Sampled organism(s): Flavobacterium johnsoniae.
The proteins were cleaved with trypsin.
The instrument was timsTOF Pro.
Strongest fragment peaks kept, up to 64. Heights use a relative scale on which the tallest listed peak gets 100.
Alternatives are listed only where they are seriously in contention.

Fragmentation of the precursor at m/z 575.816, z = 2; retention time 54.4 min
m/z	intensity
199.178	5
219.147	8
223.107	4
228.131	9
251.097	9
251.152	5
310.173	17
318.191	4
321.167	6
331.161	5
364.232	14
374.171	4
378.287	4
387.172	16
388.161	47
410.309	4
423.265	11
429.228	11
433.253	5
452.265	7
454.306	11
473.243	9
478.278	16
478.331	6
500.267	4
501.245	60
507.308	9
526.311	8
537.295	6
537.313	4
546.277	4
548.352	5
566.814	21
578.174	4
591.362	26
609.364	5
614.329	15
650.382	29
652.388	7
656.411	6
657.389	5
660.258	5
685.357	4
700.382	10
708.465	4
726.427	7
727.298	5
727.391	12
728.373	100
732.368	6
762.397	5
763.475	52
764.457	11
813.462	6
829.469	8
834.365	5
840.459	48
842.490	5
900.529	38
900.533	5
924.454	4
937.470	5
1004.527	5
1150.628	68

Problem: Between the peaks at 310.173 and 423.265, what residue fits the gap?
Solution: Difference 113.092, in line with leucine or isoleucine (L/I) (residue mass 113.084).

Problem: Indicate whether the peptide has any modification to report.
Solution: No modification to report.

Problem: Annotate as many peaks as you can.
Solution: [(310.173, "y2"), (423.265, "y3"), (501.245, "b4"), (537.295, "y4"), (566.814, "precursor-H2O 2+"), (614.329, "b5"), (650.382, "y5"), (700.382, "a6"), (728.373, "b6"), (762.397, "y6-NH3"), (1004.527, "b8"), (1150.628, "precursor")]

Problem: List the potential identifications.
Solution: TNRELNLYK
How sure: 98%